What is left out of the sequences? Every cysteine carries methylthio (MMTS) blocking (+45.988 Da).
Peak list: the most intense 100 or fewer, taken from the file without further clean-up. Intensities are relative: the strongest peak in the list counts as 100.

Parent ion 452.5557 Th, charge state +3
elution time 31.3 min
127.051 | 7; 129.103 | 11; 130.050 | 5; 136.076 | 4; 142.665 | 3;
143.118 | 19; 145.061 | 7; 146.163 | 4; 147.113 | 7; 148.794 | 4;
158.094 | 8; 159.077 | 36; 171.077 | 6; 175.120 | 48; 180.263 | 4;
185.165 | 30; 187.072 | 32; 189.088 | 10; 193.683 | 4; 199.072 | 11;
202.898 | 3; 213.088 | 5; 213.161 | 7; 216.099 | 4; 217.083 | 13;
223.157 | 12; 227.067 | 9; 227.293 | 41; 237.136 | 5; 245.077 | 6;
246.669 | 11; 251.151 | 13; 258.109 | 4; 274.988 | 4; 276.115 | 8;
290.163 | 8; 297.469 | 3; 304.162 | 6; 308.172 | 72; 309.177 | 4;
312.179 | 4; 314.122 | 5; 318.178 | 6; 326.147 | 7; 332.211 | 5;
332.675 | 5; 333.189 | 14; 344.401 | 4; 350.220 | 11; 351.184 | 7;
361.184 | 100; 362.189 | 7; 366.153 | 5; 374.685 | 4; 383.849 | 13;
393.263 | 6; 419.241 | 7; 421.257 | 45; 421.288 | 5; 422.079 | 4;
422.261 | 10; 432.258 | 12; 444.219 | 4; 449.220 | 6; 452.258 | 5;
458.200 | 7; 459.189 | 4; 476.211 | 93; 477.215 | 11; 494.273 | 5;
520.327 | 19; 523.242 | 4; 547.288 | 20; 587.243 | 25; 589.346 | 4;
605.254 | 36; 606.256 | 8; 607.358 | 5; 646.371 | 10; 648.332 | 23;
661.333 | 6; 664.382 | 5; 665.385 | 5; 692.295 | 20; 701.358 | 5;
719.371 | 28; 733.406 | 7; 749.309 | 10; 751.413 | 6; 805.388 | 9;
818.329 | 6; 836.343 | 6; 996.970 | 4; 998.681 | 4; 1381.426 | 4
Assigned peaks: 127.05 internal SG-H2O | 143.12 a2 | 145.06 internal SG | 158.09 y1-NH3 | 159.08 internal GE-CO | 175.12 y1 | 185.17 internal IV-CO | 187.07 internal GE | 189.09 internal SE-CO | 199.07 internal SE-H2O | 213.16 internal IV | 217.08 internal SE | 223.16 internal HI-CO | 227.07 internal ED-H2O | 237.14 internal VH | 245.08 internal ED | 251.15 internal HI | 290.16 b3-H2O | 304.16 y2 | 308.17 b3 | 309.18 b3 13C | 350.22 internal VHI | 361.18 y3 | 362.19 y3 13C | 366.15 y7-H2O^2 | 393.26 a4 | 421.26 b4 | 422.26 b4 13C | 458.20 y4-H2O | 459.19 y4-NH3 | 476.21 y4 | 477.22 y4 13C | 520.33 b5 | 587.24 y5-H2O | 589.35 b6-H2O | 605.25 y5 | 606.26 y5 13C | 607.36 b6 | 646.37 b7-H2O | 664.38 b7 | 665.39 b7 13C | 733.41 b8-H2O | 749.31 y7 | 751.41 b8 | 818.33 y8-H2O | 836.34 y8
Putative IDs:
* AVHIVSGSEDGER (near certain, 99%)
Monoisotopic mass: 1354.6477 Da; Error: -1.8 ppm; Share of listed intensity explained: 68%; Bonds covered: 10 of 12; Neutral mass: 1354.645 Da

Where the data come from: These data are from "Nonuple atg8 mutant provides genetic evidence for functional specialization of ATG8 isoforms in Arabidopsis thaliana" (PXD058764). Sample source (organism): Arabidopsis thaliana. Conditions of this sample: strain: Col-0; material: seedlings, 7-day-old; extract: streptavidin pull-down of biotinylated proteins, on-bead trypsin digest. Enzymatic digestion was performed using trypsin. For these measurements the instrument was Orbitrap Exploris 480 and fragmentation was done by HCD.